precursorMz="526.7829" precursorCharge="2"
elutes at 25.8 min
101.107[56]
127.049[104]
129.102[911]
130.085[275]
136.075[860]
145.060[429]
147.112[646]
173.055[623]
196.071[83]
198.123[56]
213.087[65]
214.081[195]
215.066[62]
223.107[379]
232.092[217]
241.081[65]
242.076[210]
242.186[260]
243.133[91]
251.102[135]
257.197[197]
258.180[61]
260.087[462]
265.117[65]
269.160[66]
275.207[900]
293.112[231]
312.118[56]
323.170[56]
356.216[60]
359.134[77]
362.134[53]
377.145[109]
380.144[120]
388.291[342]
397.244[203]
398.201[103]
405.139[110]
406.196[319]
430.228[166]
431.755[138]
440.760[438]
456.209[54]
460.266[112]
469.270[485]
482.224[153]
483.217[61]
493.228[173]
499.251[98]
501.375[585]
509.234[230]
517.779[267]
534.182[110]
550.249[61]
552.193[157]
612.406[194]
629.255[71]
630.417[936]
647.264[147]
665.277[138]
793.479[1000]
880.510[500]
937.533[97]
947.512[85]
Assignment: DGSYELIKK 99%
Modified residues: none
Calculated monoisotopic mass: 1051.5550 Da
Error: -3.5 ppm
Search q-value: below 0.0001
From protein: Protein BatD (Fjoh_0718, A5FM10)
Stretches of unproven order: none
Ion assignments:
y(6) 793.479
y(5) 630.417
y(1)-H2O 129.102
y(2) 275.207
immonium Y 136.075
y(1) 147.112
b(2) 173.055
y(4) 501.375
y(7) 880.510
y(8)^2 469.270
b(3) 260.087
y(7)^2 440.760
a(2) 145.060
internal SY-CO 223.107
y(3) 388.291
internal YEL 406.196
y(1)-NH3 130.085
precursor-H2O^2 517.779
internal IK 242.186
internal YE 293.112
a(3) 232.092
b(3)-H2O 242.076
y(6)^2 397.244
y(2)-H2O 257.197
y(5)-H2O 612.406
internal SYEL 493.228
b(5) 552.193
b(6)-H2O 647.264
y(7)-H2O^2 431.755
b(6) 665.277
internal SY 251.102
internal SYE 380.144
y(8)-H2O^2 460.266
b(4)-H2O 405.139
b(5)-H2O 534.182
y(8) 937.533
internal EL 243.133
internal YE-CO 265.117
y(2)-NH3 258.180
internal ELI 356.216
immonium K 101.107
internal SYE-H2O 362.134

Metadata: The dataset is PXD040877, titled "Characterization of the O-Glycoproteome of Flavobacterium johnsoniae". Origin (species): Flavobacterium johnsoniae UW101. Conditions of this sample: strain: UW101; extract: SDS-PAGE gel bands, trypsin digest. Protease used: trypsin. The mass spectrometer used for acquisition was Orbitrap Fusion Lumos.